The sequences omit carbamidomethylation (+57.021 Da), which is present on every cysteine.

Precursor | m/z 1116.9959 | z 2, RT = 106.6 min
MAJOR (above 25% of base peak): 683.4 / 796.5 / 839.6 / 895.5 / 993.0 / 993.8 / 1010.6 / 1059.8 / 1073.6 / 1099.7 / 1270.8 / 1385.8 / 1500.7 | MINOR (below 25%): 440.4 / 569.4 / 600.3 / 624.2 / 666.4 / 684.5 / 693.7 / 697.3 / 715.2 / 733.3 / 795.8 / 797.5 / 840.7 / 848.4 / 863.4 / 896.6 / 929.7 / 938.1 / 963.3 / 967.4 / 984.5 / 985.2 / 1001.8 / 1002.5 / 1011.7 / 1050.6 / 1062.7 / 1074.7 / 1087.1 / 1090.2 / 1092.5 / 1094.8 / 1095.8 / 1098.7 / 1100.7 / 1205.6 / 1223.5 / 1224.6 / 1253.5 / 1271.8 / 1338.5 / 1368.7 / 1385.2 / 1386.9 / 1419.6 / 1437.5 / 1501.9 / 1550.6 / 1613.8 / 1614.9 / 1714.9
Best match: DDQCTIDDFIDVINEQHR
Reliability: secure, 99%
Mods: only the fixed ones
Chemical formula: C92H141N27O36S
Calculated mass: 2231.9753 Da
Precursor error: +0.9 ppm
Share of listed intensity explained: 61%
Bond coverage: 13 of 17
Protein's organism: Saccharomyces cerevisiae
Interpreted peaks: y3 at 440.4, y4 at 569.4, y5-NH3 at 666.4, y5 at 683.4, y5 isotope at 684.5, y11++ at 693.7, b6 at 733.3, y6 at 796.5, y6 isotope at 797.5, b7 at 848.4, y7 at 895.5, y7 isotope at 896.6, y15++ at 938.1, b8 at 963.3, y8 at 1010.6, y8 isotope at 1011.7, y17-H2O++ at 1050.6, y17++ at 1059.8, b9-H2O at 1092.5, b10-H2O at 1205.6, b10 at 1223.5, b10 isotope at 1224.6, y10 at 1270.8, y10 isotope at 1271.8, y11-NH3 at 1368.7, y11 at 1385.8, y11 isotope at 1386.9, b12 at 1437.5, y12 at 1500.7, y12 isotope at 1501.9, y13 at 1613.8, y13 isotope at 1614.9, y14 at 1714.9

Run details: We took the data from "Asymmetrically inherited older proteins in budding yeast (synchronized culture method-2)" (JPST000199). Source species: Saccharomyces cerevisiae. Virgin G1 cells cell-surface biotinylated, one synchronized cycle with stable-isotope amino acid labelling of new proteins; mothers and daughters separated; proteins fractionated (24 fractions) and analysed by LC-MS/MS on LTQ Orbitrap. Conditions of this sample: run type: fraction series; material: mother cells; time: one synchronized cell cycle from virgin G1 cells; fraction: 1. Proteins were cut into peptides with trypsin. Measurements were performed with LTQ Orbitrap as the instrument. Fragment m/z values are accurate only to about 0.5.